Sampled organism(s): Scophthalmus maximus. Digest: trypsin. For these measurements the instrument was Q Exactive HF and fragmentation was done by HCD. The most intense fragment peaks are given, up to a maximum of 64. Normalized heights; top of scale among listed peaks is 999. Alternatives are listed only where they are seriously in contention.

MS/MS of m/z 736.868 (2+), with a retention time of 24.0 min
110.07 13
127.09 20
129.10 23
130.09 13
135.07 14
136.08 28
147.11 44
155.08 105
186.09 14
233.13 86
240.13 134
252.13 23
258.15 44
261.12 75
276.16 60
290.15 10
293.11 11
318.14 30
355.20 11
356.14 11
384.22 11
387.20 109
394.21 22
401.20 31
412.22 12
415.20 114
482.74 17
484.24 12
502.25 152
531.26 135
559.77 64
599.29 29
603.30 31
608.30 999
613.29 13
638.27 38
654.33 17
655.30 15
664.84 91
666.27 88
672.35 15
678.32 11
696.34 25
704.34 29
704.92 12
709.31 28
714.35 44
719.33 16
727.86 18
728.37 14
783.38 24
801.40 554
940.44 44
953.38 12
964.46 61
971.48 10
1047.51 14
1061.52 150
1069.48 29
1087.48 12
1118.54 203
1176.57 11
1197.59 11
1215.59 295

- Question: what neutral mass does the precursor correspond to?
  1471.721 Da; that is (m/z − 1.00728) times 2.

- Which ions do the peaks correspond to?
  y1+ +K (147.11) | y2+ +E (276.16) | y4+ +PE (502.25) | y5+ +T (603.30) | y6+ +T (704.34) | y7+ +P (801.40) | y7++ (401.20) | y8+ +Y (964.46) | y8++ (482.74) | y9+ +P (1061.52) | y9++ (531.26) | y10+ +G (1118.54) | y10++ (559.77) | y11+ +P (1215.59) | y11++ (608.30) | y12++ +L (664.84) | b3+ +GSL (258.15) | b4+ +P (355.20) | b5+ +G (412.22) | b10+ (971.48) | y1-H2O+ (129.10) | y1-NH3+ (130.09) | y4-H2O+ (484.24) | y7-H2O+ (783.38) | y11-H2O++ (599.29) | b3-H2O+ (240.13) | b5-H2O+ (394.21) | b7-H2O+ (654.33) | a5+ (384.22) | p-H2O++ (727.86) | int PG-CO (127.09) | int PG (155.08) | int PY-CO (233.13) | int PGP (252.13) | int PY (261.12) | int GPY (318.14) | int PEE (356.14) | int PGPY (415.20) | Imm-Y (136.08)

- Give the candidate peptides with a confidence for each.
  GSLPGPYPTTPEEK
Probability correct: 99%
Runners-up: -

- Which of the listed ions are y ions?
  y1, y2, y4, y5, y6, y7, y8, y9, y10, y11 and y12.

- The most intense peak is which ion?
  mz=608.30; ion=y11++; description=the last 11 residues (PGPYPTTPEEK), charge 2+